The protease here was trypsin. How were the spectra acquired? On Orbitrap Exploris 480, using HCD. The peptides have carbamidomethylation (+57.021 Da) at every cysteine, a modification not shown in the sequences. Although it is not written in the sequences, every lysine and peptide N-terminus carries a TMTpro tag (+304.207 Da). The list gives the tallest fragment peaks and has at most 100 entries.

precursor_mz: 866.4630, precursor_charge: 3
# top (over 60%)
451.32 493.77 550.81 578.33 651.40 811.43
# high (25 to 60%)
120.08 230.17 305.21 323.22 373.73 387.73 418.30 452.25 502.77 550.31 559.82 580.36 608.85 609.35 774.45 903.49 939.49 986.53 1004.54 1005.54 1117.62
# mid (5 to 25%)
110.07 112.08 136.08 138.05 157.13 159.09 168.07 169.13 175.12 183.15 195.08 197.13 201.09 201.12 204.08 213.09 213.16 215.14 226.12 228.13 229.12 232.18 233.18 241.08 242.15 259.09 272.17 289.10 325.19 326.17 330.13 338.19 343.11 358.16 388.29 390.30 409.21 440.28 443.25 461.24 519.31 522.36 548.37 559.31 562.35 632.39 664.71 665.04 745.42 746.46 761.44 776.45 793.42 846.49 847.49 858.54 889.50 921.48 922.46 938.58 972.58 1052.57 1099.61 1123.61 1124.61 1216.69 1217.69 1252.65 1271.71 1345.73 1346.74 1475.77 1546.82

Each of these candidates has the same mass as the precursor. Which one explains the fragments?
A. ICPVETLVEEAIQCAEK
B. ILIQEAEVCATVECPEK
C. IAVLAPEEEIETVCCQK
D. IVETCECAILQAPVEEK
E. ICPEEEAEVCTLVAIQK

A

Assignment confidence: almost certain, 99%
Marked peaks: y1 at 451.32, y2 at 580.36, y3 at 651.40, y4 at 811.43, y5 at 939.49, y6 at 1052.57, y7 at 1123.61, y8 at 1252.65, b1 at 418.30, b2 at 578.33, b4 at 774.45, b5 at 903.49, b6 at 1004.54, b7 at 1117.62, b8 at 1216.69, b9 at 1345.73, y2-H2O at 562.35, y4-H2O at 793.42, y5-H2O at 921.48, y5-NH3 at 922.46, y5-H2O^2+ at 461.24, b6-H2O at 986.53, b7-H2O at 1099.61, a1 at 390.30, a4 at 746.46, int(PVE) at 326.17, int(EEA) at 330.13, int(VEE) at 358.16, int(VETL) at 443.25, cleaved tag at 305.21, b6 M+1 at 1005.54, y7 M+1 at 1124.61, b8 M+1 at 1217.69, b9 M+1 at 1346.74